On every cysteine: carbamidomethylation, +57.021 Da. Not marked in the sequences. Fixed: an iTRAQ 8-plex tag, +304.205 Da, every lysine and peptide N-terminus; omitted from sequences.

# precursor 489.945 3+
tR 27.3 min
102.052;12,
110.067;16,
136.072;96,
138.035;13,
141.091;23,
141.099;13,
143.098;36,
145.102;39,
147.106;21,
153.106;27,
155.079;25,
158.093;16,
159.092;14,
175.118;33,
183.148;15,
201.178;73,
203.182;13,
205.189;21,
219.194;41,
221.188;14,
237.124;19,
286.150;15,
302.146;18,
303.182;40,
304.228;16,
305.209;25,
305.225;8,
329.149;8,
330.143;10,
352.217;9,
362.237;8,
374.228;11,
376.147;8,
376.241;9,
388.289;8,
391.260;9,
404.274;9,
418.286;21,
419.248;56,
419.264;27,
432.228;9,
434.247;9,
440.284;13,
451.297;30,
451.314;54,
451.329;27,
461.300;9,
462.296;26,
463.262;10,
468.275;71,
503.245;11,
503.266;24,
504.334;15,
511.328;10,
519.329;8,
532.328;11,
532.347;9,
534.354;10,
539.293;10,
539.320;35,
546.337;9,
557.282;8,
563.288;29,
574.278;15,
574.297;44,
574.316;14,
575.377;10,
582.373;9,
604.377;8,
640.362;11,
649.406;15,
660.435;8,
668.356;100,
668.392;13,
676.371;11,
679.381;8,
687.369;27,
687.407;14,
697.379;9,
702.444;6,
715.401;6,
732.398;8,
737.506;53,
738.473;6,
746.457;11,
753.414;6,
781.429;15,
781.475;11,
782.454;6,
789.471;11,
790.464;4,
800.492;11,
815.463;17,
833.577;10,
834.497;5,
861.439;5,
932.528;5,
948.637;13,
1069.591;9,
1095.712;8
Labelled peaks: 668.356 is b3; 468.275 is b1; 574.297 is y5; 303.182 is y2; 539.320 is b2; 175.118 is y1; 687.369 is y6; 503.266 is y4; 158.093 is y1-NH3; 286.150 is y2-NH3; 781.429 is b4; 440.284 is a1; 640.362 is a3; 511.328 is a2; 432.228 is y3; 329.149 is internal AEQ; 782.454 is y7-H2O
Peptide candidates:
1. YAELLAAEQR (near certain, 99%)
Mods: only the fixed ones | Chemical formula: C58[13C]7H106N17[15N]O20 | Matched intensity: 25% | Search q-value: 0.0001 | Protein's organism: Arachis hypogaea | Neutral mass: 1466.813 Da | Residues the ladder does not order: none

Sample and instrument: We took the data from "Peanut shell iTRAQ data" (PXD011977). The analysed material came from Arachis hypogaea. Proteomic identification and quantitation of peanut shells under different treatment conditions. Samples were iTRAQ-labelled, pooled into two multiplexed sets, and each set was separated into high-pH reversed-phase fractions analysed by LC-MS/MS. Sample details: run type: fraction series; material: shell; extract: high-pH reversed-phase peptide fraction; itraq channels: mixed treatment conditions. The peptides come from proteins digested with trypsin. For these measurements the instrument was TripleTOF 5600.